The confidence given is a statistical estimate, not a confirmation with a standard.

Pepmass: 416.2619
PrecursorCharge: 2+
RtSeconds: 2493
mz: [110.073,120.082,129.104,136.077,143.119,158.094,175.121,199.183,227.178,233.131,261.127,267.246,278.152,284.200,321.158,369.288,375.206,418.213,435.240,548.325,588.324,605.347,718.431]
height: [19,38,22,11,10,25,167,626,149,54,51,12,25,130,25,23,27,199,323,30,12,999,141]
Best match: LLGLPYR [99%]
Molecular formula: C40H66N10O9; Calculated monoisotopic mass: 830.5014 Da; Precursor error: +9.4 ppm; Explained intensity: 94%; Cleavages seen: 5 of 6; Measured neutral mass: 830.509 Da; Order taken from the database: P5-Y6
Fragment assignments: y1 at 175.121, y3 at 435.240, y4 at 548.325, y5 at 605.347, y6 at 718.431, b2 at 227.178, b3 at 284.200, y1-NH3 at 158.094, y2-NH3 at 321.158, y3-NH3 at 418.213, y5-NH3 at 588.324, a2 at 199.183, internal PY-CO at 233.131, internal PY at 261.127, immonium Y at 136.077

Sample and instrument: This sample is of Homo sapiens origin. The digestion used trypsin. Fragmentation technique: HCD.